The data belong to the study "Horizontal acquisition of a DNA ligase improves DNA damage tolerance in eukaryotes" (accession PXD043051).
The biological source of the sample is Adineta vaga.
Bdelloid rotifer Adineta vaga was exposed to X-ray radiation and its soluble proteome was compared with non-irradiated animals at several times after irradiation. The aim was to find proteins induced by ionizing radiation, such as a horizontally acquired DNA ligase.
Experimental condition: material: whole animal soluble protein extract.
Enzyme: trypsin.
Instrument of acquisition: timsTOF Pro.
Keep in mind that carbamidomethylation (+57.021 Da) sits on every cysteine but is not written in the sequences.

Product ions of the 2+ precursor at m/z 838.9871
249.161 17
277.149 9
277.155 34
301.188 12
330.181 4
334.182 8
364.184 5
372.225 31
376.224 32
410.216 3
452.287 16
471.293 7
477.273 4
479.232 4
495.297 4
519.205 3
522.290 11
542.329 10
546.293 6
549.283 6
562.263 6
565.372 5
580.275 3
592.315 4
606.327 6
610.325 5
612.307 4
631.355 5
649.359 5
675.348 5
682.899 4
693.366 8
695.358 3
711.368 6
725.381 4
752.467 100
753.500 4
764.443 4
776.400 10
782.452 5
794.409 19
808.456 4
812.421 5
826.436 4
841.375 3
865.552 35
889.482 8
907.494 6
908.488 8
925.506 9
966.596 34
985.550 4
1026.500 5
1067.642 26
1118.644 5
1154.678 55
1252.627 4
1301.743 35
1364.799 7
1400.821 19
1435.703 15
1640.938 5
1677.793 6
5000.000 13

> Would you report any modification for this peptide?
Nope.

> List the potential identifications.
IYVFSTTLPIAVAPGK [99%]

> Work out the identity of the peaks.
752.467 -> y8, 1154.678 -> y12, 865.552 -> y9, 1301.743 -> y13, 966.596 -> y10, 277.155 -> b2, 376.224 -> b3, 372.225 -> y4, 1067.642 -> y11, 1400.821 -> y14, 794.409 -> b7-18, 249.161 -> a2, 452.287 -> int. PIAVA, 301.188 -> y3, 542.329 -> y6, 925.506 -> b8, 693.366 -> b6-18, 471.293 -> y5, 907.494 -> b8-18, 711.368 -> b6, 610.325 -> b5, 782.452 -> y15(2+), 812.421 -> b7, 592.315 -> b5-18

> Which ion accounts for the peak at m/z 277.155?
Assignment for m/z 277.155: b2, i.e. the first 2 residues (IY), charge 1+.

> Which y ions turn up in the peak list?
y3, y4, y5, y6, y8, y9, y10, y11, y12, y13, y14 and y15.

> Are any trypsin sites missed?
Missed cleavages: none.